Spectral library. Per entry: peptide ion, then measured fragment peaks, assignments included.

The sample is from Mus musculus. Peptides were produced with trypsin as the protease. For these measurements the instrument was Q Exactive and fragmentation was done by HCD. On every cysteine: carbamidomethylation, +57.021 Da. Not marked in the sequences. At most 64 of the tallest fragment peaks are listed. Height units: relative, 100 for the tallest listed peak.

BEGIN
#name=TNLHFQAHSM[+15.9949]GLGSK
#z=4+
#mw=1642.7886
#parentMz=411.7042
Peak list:
120.081 [52] immonium F
129.066 [18]
129.102 [87] y1-18
130.086 [43] y1-17
136.076 [22]
147.113 [68] y1
165.103 [12]
166.061 [13]
171.077 [20]
173.128 [39]
183.113 [13]
185.165 [40]
197.128 [13]
200.140 [55]
216.099 [12] b2
228.135 [11] int(GLG)
234.124 [13]
234.145 [19] y2
251.150 [52]
276.135 [14]
285.134 [24]
291.167 [91] y3
320.171 [14]
327.693 [11]
331.140 [13]
348.168 [16] y7^2
360.835 [15]
366.838 [14]
369.124 [24]
374.685 [22]
386.948 [14]
403.197 [41]
416.703 [17] y8^2
417.878 [44]
439.212 [100] y12^3
452.229 [15] y9^2
452.730 [57]
459.234 [16]
461.276 [19] y5
476.908 [56] y13^3
480.233 [22]
496.278 [22]
497.234 [16]
497.900 [15]
503.570 [22]
507.736 [19] y10-17^2
509.259 [42]
509.580 [18]
544.316 [15]
557.785 [63] y11-64^2
564.789 [14]
568.755 [16]
580.779 [37] y11-18^2
589.787 [90] y11^2
611.304 [46]
626.318 [22] y12-64^2
631.338 [17] y7-64
658.314 [43] y12^2
695.336 [37] y7
768.403 [15] y8-64
805.386 [39]
832.394 [15] y8
904.448 [17]
906.868 [15]
END
Confidence in the match: confident, 99%

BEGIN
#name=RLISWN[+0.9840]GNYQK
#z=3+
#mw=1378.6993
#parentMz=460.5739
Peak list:
129.103 [14] y1-18
130.066 [26]
130.086 [7] y1-17
132.081 [12]
133.086 [28]
136.076 [16] immonium Y
147.102 [6]
147.113 [11] y1
159.092 [95] immonium W
160.076 [4]
170.060 [9]
175.120 [6]
177.113 [17]
187.087 [20]
211.087 [5]
225.172 [5]
240.134 [4]
242.198 [7] a2
246.125 [9] int(SW-28)
253.167 [4] b2-17
256.109 [5] int(SW-18)
257.162 [5] y2-18
258.146 [15] y2-17
270.193 [20] b2
274.122 [10] int(SW)
275.173 [10] y2
285.089 [4]
287.099 [10] int(N[+0.9840]GN)
292.131 [6] int(YQ)
305.696 [5]
314.701 [14]
355.283 [29] a3
356.291 [4]
365.223 [2]
383.278 [52] b3
385.243 [9]
387.132 [2]
422.167 [5]
438.236 [12] y3
440.299 [6]
442.315 [25] a4
443.281 [10]
450.161 [9] int(N[+0.9840]GNY)
452.300 [42] b4-18
467.192 [2]
470.310 [100] b4
516.175 [2]
522.777 [2]
535.256 [2] y4-17
552.279 [11] y4
561.195 [6]
592.277 [4] y5-17
594.287 [2]
609.300 [35] y5
610.387 [2]
628.395 [16] a5
642.359 [5]
646.387 [3]
656.390 [13] b5
706.315 [10]
707.303 [14] y6-17
724.329 [96] y6
760.483 [2]
910.402 [4] y7
END
Confidence in the match: confident, 99%

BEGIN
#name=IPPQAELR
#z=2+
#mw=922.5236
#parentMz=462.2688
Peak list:
110.072 [6]
115.087 [2]
120.081 [2]
126.055 [5]
129.102 [12]
130.086 [3]
136.076 [3]
147.113 [4]
158.092 [3] y1-17
167.055 [4]
173.128 [7]
175.119 [11] y1
183.149 [25] a2
195.088 [3]
195.113 [2] int(PP)
201.123 [3]
211.144 [14] b2
218.086 [3]
218.099 [5]
226.118 [4] int(PQ)
227.398 [1]
248.160 [3]
253.093 [2]
288.202 [15] y2
293.582 [1]
302.746 [2]
307.604 [1]
348.686 [4] y6-17^2
357.200 [44] y6^2
359.028 [22]
383.685 [2]
397.217 [2] y7-17^2
405.727 [100] y7^2
412.195 [2]
426.197 [2] int(PQAE)
429.088 [3]
434.251 [2]
488.283 [10] y4
495.261 [2]
523.250 [4] int(PPQAE)
599.314 [2] y5-17
616.339 [10] y5
681.840 [1]
696.369 [4] y6-17
699.958 [2]
713.393 [91] y6
746.929 [2]
775.374 [1]
810.444 [6] y7
END
Confidence in the match: confident, 99%